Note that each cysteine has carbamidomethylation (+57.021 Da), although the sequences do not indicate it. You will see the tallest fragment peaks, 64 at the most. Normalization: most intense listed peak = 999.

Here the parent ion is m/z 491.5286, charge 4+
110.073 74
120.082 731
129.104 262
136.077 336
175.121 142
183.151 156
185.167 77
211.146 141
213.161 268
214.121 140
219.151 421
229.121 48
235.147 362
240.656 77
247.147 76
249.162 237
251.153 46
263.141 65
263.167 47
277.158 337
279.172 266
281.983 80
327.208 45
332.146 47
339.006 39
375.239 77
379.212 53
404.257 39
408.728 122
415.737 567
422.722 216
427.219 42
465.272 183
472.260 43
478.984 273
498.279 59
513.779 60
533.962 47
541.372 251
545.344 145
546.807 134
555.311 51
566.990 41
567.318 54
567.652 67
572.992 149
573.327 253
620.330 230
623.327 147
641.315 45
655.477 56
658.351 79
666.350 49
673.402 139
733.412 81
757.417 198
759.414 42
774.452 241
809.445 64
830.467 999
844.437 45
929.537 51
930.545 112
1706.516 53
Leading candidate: FVVEDHILHVTQGLVTR (0.90)
Formula: C89H143N25O25
Theoretical neutral mass: 1962.0687 Da
Precursor mass error: +8.4 ppm
Bonds covered: 7 of 16
Protein match: Exocyst complex component 6 (EXOC6, Q8TAG9)
Measured neutral mass: 1962.085 Da
Ion assignments: 175.121 [y1] | 375.239 [y3] | 545.344 [y5] | 673.402 [y6] | 774.452 [y7] | 809.445 [y14++] | 572.992 [y15+++] | 247.147 [b2] | 379.212 [y7-NH3++] | 219.151 [a2] | 110.073 [H immonium] | 120.082 [F immonium] | 573.327 [y15+++ isotope]
Further peaks fit a co-eluting peptide: MKPLMGVIYVPLTDKEK, 4+, precursor 491.28. Ions: 404.257 [y3] | 620.330 [y5] | 658.351 [b6] | 733.412 [y6] | 757.417 [b7] | 830.467 [y7] | 929.537 [y8]

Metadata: Taxon: Homo sapiens. How were the ions fragmented? By HCD.